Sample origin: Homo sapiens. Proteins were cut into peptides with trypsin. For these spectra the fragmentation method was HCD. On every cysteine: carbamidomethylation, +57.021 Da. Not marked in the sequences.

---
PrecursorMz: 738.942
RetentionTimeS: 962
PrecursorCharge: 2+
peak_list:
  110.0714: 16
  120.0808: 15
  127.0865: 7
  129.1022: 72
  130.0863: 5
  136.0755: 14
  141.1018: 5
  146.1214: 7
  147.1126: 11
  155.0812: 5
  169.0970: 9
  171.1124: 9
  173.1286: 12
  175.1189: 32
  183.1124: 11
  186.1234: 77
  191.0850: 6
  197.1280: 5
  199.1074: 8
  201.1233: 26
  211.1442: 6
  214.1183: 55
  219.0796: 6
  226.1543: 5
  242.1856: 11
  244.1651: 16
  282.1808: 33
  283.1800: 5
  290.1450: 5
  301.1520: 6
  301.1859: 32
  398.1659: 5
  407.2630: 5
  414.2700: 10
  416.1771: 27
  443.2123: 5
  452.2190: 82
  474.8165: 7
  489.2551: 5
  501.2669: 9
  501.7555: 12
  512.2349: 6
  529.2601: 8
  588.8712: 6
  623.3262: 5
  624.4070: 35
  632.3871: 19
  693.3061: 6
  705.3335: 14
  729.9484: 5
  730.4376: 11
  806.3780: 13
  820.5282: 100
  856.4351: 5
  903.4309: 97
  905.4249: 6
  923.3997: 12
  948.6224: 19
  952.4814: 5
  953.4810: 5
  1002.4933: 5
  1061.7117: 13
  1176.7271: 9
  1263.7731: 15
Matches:
1) NVSN[+0.9840]LKPVPLIGPK (prob. 0.99)
PTMs: deamidation on N4
Matched intensity: 55%
Source protein: Saccharopine dehydrogenase-like oxidoreductase (SCCPDH, Q8NBX0)
Location: 215-228
Organism: Homo sapiens
Measured neutral mass: 1475.869 Da
Fragment ions: internal GP-CO = 127.09; y1-H2O = 129.10; y1-NH3 = 130.09; y1 = 147.11; internal GP = 155.08; internal IG = 171.11; a2 = 186.12; internal PV = 197.13; internal PL = 211.14; b2 = 214.12; y2-H2O = 226.15; internal LK = 242.19; y2 = 244.17; b3 = 301.15; y3 = 301.19; b4-H2O = 398.17; internal PVPL = 407.26; y4 = 414.27; b4 = 416.18; y9^2 = 474.82; a5 = 501.27; b5-NH3 = 512.23; b5 = 529.26; y11^2 = 588.87; y6 = 624.41; y12^2 = 632.39; y8 = 820.53; y9 = 948.62; y10 = 1061.71; y11 = 1176.73; y12 = 1263.77